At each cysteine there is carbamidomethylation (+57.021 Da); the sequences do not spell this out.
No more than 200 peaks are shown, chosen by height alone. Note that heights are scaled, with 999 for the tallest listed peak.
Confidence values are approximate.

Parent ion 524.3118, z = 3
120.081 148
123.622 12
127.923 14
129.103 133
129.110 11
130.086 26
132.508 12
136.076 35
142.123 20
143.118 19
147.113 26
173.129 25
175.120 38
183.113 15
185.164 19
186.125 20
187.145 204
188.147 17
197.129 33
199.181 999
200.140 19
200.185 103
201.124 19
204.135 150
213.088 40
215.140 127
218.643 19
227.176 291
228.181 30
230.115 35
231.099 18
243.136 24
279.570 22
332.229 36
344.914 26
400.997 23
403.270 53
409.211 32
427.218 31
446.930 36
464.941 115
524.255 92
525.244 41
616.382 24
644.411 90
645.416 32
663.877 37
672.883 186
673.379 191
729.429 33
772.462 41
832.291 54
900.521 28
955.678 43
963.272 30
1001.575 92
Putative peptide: IIETLTQQLQAKGK - firm
Formula: C69H123N19O22; Calculated mass: 1569.9090 Da; Mass error: +2.9 ppm; Cleavages seen: 10 of 13; Protein match: Prefoldin subunit 2 (PFDN2, Q9UHV9); Protein positions: 100-113; Taxon: Homo sapiens; Stretches of unproven order: E3-L5, L9-Q10
Fragment matches: a2 at 199.181 | b2 at 227.176 | int TL-CO at 187.145 | y12^2+ isotope at 673.379 | y12^2+ at 672.883 | y2 at 204.135 | y1-H2O at 129.103 | int TL at 215.140 | a2 isotope at 200.185 | y9 at 1001.575 | y6 at 644.411 | y4 at 403.270 | y7 at 772.462 | int ET-H2O at 213.088 | y12-H2O^2+ at 663.877 | y3 at 332.229 | int TQ at 230.115 | int TL-H2O at 197.129 | y13^2+ at 729.429 | y6 isotope at 645.416 | b2 isotope at 228.181 | y8 at 900.521 | y1 at 147.113 | y1-NH3 at 130.086 | int IE at 243.136 | y2-H2O at 186.125 | int AK at 200.140 | int ET at 231.099 | int TL-CO isotope at 188.147

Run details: Source species: Homo sapiens. Peptides were produced with trypsin as the protease. The spectra were recorded with HCD fragmentation.